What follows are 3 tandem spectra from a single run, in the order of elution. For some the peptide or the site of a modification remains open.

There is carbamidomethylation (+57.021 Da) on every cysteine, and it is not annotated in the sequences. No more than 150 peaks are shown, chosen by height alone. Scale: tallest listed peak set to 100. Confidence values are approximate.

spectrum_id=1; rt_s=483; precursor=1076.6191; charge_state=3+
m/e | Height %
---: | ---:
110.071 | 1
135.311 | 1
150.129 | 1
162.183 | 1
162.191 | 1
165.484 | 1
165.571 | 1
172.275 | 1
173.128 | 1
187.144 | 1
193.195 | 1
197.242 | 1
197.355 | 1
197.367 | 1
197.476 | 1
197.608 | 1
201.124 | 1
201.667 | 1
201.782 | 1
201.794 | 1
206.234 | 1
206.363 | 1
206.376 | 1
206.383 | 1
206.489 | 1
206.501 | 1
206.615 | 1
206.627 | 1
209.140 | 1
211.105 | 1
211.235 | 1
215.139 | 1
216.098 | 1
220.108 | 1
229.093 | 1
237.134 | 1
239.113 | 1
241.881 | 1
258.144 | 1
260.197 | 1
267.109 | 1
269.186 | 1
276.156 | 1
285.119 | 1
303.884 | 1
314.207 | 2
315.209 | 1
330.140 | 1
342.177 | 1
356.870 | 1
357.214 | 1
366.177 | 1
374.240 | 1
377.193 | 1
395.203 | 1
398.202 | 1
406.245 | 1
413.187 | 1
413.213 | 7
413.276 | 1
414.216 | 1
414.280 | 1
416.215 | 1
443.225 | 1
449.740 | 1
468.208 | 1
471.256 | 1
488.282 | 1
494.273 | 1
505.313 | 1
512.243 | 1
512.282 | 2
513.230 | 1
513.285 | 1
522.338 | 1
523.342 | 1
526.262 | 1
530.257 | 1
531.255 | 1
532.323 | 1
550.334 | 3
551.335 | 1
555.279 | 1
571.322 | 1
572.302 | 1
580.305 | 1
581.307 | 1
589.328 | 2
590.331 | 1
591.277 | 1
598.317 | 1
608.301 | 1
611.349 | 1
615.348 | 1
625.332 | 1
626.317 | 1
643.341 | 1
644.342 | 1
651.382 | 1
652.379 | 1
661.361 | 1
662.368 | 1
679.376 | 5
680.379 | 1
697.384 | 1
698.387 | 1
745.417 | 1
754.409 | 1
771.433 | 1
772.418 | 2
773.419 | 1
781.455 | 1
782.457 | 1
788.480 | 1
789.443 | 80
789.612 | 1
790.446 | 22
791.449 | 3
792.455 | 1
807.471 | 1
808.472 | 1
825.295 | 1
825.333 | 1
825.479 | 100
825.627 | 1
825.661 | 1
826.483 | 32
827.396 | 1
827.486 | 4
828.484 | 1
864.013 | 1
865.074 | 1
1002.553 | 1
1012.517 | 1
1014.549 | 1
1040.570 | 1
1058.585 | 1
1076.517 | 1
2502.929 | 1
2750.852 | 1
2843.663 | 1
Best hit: unassigned

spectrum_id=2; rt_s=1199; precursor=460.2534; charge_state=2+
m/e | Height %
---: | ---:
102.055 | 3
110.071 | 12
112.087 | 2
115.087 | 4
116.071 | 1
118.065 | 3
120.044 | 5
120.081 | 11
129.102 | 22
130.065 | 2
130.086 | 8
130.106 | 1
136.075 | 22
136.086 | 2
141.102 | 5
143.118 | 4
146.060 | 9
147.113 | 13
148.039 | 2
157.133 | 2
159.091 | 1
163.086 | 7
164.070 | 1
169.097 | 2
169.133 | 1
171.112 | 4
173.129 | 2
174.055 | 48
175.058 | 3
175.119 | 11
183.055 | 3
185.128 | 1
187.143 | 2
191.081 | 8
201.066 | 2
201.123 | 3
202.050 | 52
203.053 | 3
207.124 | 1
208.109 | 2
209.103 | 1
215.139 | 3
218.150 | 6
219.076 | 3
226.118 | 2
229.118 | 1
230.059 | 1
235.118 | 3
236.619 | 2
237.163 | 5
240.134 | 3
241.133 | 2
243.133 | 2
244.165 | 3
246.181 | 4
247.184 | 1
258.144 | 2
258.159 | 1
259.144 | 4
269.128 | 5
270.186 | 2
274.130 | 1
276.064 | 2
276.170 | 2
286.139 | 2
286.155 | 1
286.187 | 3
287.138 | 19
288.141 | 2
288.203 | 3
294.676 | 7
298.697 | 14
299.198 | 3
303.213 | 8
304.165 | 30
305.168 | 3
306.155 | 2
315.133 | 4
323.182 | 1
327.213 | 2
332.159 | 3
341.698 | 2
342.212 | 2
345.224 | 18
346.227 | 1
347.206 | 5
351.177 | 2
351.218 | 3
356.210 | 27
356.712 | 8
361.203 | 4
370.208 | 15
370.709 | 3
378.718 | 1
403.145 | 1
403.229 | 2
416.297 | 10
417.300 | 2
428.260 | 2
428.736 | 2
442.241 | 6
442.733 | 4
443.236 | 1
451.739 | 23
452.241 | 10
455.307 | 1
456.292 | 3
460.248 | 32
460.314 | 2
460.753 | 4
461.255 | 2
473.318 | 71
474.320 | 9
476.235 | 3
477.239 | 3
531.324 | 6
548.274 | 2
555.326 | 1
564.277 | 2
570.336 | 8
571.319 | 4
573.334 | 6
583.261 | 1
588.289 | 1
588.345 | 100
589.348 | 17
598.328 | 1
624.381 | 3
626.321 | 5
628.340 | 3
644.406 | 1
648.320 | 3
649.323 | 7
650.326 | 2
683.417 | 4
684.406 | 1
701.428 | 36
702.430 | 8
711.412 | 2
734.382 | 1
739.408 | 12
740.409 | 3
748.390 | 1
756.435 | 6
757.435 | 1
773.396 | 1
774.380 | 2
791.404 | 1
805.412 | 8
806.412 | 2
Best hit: IAM(ox)DGLRK
Reliability: likely, 65%
Peak labels: Imm-R-NH3 = 112.087, y1-H2O+ = 129.102, y1-NH3+ = 130.086, y1-H2O+ isotope = 130.106, y1+ = 147.113, a2+ = 157.133, b2+ = 185.128, y4++ = 237.163, DGL internal = 286.139, y2-NH3+ = 286.187, y5++ = 294.676, y2+ = 303.213, a3+ = 304.165, a3+ isotope = 305.168, GLR internal = 327.213, b3+ = 332.159, y3+ = 416.297, y3+ isotope = 417.300, DGLR internal = 442.241, parent-NH3++ = 451.739, parent-NH3++ isotope = 452.241, y4-H2O+ = 455.307, y4-NH3+ = 456.292, y4+ = 473.318, y4+ isotope = 474.320, y5-H2O+ = 570.336, y5-NH3+ = 571.319, y5+ = 588.345, y5+ isotope = 589.348, b7+ = 773.396

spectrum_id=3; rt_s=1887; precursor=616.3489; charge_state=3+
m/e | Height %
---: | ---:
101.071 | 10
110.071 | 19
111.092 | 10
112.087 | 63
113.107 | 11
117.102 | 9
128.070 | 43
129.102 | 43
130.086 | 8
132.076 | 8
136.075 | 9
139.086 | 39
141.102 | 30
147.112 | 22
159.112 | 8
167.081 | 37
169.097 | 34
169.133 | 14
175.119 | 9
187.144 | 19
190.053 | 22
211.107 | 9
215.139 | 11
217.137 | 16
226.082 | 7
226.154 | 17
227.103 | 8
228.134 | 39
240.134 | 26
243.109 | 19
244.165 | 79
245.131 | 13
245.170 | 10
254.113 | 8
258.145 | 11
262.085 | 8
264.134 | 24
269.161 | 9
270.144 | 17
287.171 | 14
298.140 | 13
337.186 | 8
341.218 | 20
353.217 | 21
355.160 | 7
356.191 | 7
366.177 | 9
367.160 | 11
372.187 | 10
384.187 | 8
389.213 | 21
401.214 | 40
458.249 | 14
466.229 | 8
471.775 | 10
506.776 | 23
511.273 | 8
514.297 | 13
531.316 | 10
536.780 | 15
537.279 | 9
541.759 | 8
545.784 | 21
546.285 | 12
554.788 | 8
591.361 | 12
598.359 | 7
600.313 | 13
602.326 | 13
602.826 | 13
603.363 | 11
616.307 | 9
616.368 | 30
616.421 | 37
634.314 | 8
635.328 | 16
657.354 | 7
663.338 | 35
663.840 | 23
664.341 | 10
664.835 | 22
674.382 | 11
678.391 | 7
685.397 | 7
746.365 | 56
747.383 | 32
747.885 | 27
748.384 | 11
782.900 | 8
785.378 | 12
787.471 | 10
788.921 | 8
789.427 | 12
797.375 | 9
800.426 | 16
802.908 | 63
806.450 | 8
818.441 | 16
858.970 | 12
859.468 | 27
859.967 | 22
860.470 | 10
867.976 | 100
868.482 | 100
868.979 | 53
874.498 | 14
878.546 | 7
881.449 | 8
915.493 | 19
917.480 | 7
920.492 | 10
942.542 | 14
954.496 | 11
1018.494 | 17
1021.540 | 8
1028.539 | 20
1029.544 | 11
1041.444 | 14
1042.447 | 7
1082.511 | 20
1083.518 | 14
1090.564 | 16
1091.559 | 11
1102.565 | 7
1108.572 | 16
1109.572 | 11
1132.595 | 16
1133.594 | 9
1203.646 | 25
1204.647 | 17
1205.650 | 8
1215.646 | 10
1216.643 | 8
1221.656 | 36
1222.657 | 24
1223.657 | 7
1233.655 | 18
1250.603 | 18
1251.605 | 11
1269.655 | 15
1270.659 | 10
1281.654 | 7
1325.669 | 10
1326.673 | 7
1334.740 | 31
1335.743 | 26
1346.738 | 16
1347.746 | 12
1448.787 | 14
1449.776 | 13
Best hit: unknown

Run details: Species: Homo sapiens. Sample conditions: material: right atrium biopsy; clinical group: mitral valve regurgitation; fraction: 3. Enzymatic digestion was performed using trypsin. These are HCD spectra acquired on Q Exactive.